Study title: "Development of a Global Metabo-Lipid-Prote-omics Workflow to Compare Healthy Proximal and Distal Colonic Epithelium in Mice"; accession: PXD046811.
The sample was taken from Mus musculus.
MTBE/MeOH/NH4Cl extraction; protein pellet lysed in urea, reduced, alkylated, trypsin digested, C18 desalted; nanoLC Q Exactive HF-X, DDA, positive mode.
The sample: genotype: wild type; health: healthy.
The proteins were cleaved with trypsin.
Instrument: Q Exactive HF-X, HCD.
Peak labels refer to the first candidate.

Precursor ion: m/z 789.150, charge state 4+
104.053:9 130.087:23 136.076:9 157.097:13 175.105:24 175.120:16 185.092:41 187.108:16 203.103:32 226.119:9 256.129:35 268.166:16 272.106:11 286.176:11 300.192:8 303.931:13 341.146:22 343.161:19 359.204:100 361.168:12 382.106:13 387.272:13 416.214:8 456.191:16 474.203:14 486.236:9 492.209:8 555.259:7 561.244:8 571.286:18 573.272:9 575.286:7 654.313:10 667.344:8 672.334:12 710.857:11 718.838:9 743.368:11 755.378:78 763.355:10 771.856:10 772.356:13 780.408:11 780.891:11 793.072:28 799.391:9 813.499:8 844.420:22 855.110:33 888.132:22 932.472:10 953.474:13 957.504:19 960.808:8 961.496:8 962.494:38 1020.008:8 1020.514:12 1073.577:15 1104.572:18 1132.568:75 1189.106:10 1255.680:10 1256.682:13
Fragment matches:
104.053	Imm-M
175.120	y1
185.092	b2-H2O
187.108	internal-VS
203.103	b2
226.119	internal-PQ
256.129	b3-H2O
268.166	internal-VSV-H2O
286.176	internal-VSV
300.192	internal-SVL
341.146	internal-PQD
343.161	b4-H2O
359.204	y3
474.203	b5-H2O
492.209	b5
571.286	y5
573.272	b6-H2O
667.344	internal-PQDPTK
672.334	y6
743.368	y7
755.378	y20 3+
793.072	y21 3+
799.391	y14 2+
844.420	y8
855.110	y23 3+
888.132	y24 3+
932.472	b26 3+
957.504	y9
962.494	y17 2+
1020.008	y18 2+
1020.514	y18 2+ 13C
1104.572	y10
1132.568	y20 2+
1189.106	y21 2+
Top hit: TTASMVSVLPQDPTKPC[Carbamidomethyl]VHFLTATPDPSR (very high)
Modifications: carbamidomethylation on C17
Molecular formula: C137H221N37O44S2
Monoisotopic mass: 3152.5635 Da
Explained intensity: 70%
Bonds covered: 16 of 28
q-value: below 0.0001
Source protein: Secernin-2 (Scrn2, Q8VCA8)
Residues: 285-313
Observed mass: 3152.571 Da